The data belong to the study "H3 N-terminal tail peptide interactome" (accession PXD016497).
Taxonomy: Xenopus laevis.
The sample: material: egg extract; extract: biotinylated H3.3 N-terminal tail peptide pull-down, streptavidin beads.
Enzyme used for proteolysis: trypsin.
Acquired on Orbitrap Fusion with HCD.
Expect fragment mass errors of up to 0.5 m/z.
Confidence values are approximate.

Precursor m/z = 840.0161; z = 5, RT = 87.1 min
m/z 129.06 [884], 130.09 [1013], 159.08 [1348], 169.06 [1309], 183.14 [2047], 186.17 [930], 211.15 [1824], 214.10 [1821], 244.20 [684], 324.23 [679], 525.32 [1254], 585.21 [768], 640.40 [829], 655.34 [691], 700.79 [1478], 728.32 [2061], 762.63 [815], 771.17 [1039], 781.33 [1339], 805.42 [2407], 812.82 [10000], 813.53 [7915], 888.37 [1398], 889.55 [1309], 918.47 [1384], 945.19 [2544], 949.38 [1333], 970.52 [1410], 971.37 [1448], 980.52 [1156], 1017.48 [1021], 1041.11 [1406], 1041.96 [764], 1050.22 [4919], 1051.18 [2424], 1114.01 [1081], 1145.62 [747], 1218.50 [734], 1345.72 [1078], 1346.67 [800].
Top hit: VNPSQTHNNLYNWGQESGAPILTDDVSLQVFMDHLKK
Confidence: probable
Elemental formula: C185H283N51O59S; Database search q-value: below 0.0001; Order not shown by the fragments: V1-N2, P3-G14, Q15-S17, G18-A19, P20-I21, T23-V26, S27-L28, H34-K37
Peaks accounted for:
m/z 129.06 [884] (y1-H2O), 130.09 [1013] (y1-NH3), 159.08 [1348] (imm W), 169.06 [1309] (?), 183.14 [2047] (?), 186.17 [930] (a2), 211.15 [1824] (?), 214.10 [1821] (b2), 244.20 [684] (?), 324.23 [679] (?), 525.32 [1254] (y4), 585.21 [768] (?), 640.40 [829] (y5), 655.34 [691] (?), 700.79 [1478] (y18+++), 728.32 [2061] (?), 762.63 [815] (?), 771.17 [1039] (y6), 781.33 [1339] (?), 805.42 [2407] (?), 812.82 [10000] (?), 813.53 [7915] (b14++), 888.37 [1398] (y15++), 889.55 [1309] (?), 918.47 [1384] (y7), 945.19 [2544] (y16++), 949.38 [1333] (?), 970.52 [1410] (?), 971.37 [1448] (?), 980.52 [1156] (?), 1017.48 [1021] (y8), 1041.11 [1406] (?), 1041.96 [764] (?), 1050.22 [4919] (y18++), 1051.18 [2424] (?), 1114.01 [1081] (y20++), 1145.62 [747] (y9), 1218.50 [734] (?), 1345.72 [1078] (y11), 1346.67 [800] (y11 isotope).